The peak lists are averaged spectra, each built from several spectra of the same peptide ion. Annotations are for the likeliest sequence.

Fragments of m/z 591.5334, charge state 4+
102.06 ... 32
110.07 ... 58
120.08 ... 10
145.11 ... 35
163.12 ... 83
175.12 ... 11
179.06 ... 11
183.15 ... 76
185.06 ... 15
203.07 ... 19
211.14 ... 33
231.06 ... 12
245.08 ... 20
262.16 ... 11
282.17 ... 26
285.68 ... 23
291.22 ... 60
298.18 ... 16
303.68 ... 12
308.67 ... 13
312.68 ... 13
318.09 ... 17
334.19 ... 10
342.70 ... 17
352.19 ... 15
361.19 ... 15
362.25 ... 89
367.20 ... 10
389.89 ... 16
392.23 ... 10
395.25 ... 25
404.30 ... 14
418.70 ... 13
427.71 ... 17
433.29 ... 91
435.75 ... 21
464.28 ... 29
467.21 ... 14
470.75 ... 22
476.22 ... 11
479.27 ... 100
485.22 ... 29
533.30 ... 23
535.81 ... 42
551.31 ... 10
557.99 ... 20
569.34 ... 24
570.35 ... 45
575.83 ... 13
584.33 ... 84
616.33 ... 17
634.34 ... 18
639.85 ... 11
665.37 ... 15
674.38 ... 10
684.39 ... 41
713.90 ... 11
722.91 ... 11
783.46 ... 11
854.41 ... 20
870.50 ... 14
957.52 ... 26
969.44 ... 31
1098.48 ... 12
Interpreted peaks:
291.22,y1
362.25,y2
433.29,y3
570.35,y4
285.68,y4 2+
684.39,y5
342.70,y5 2+
783.46,y6
392.23,y6 2+
870.50,y7
435.75,y7 2+
957.52,y8
479.27,y8 2+
535.81,y9 2+
584.33,y10 2+
389.89,y10 3+
282.17,b1
395.25,b2
334.19,y5-NH3 2+
470.75,y8-NH3 2+
575.83,y10-NH3 2+
639.85,y11-H2O 2+
464.28,b3-H3PO4
551.31,b4-H3PO4
854.41,b7-H3PO4
427.71,b7-H3PO4 2+
969.44,b8-H3PO4
485.22,b8-H3PO4 2+
1098.48,b9-H3PO4
183.15,int(PL-CO)
185.06,int(SD-H2O)
203.07,int(SD)
211.14,int(PL)
231.06,int(DD)
245.08,int(DE)
298.18,int(PLS)
318.09,int(SDD)
102.06,imm E
110.07,imm H
145.11,intact tag
Best candidate: (+144.10)-HLS(+79.97)STSDDEPLSSVNHAAK(+144.10)
Certainty: outside chance
Could also be: (+144.10)-HLSS(+79.97)TSDDEPLSSVNHAAK(+144.10) [outside chance]; (+144.10)-HLSSTS(+79.97)DDEPLSSVNHAAK(+144.10) [outside chance]; (+144.10)-HLSST(+79.97)SDDEPLSSVNHAAK(+144.10) [outside chance]
Taxon: Mus musculus

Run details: The origin of the sample is Mus musculus. The fragmentation method was HCD.